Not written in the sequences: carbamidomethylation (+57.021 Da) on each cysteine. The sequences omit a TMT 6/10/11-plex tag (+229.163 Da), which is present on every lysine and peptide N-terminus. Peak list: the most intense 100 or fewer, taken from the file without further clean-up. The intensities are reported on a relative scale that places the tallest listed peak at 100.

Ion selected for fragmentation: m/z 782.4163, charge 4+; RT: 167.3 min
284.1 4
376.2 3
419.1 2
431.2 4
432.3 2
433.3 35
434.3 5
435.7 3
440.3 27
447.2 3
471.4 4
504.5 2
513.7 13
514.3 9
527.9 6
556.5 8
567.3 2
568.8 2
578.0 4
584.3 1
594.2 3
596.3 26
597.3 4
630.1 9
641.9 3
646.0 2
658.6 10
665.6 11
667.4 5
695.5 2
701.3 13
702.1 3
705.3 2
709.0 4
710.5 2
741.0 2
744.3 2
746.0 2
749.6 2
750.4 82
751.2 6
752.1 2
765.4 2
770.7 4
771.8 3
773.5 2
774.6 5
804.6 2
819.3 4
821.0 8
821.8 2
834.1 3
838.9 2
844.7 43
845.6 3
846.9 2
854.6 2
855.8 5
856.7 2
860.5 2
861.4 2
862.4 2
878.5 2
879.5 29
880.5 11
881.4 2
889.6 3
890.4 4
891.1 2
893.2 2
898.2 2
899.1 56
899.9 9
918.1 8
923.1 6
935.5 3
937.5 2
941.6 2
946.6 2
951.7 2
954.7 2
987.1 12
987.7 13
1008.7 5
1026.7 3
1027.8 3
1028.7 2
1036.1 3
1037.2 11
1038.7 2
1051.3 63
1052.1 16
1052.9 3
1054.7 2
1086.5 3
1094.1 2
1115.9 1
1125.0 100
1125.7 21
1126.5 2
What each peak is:
376.2: y1+ +K
433.3: y2+ +G
596.3: y3+ +Y
667.4: y4+ +A
879.5: y6+ +PD
440.3: y6++
513.7: y7++ +F
899.1: y15++
1037.2: y18++ +GFA
471.4: b3+ +LGA
941.6: b9+
630.1: b12++ +LGF
665.6: b13++ +A
987.1: b20++
1051.3: b21++ +Q
1125.0: b22++ +F
434.3: y2+ isotope
597.3: y3+ isotope
880.5: y6+ isotope
Candidate: LGALSGAAALGFASYGAHGAQFPDAYGK (confidence 0.99)
Elemental formula: C138[13C]8H218N34[15N]2O40
Precursor mass error: +0.7 ppm
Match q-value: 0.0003
Source protein: Transmembrane protein 256 (TMEM256, Q8N2U0)
Stretches of unproven order: L1-A3, L4-A9, G11-F12, S14-A20, P23-D24

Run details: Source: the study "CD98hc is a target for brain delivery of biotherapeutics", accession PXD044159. The sample originates from Homo sapiens. Proteolysis: trypsin. The measurements used Orbitrap Fusion as the mass spectrometer and CID for fragmentation. Fragment masses are of low resolution, good to about 0.5 m/z.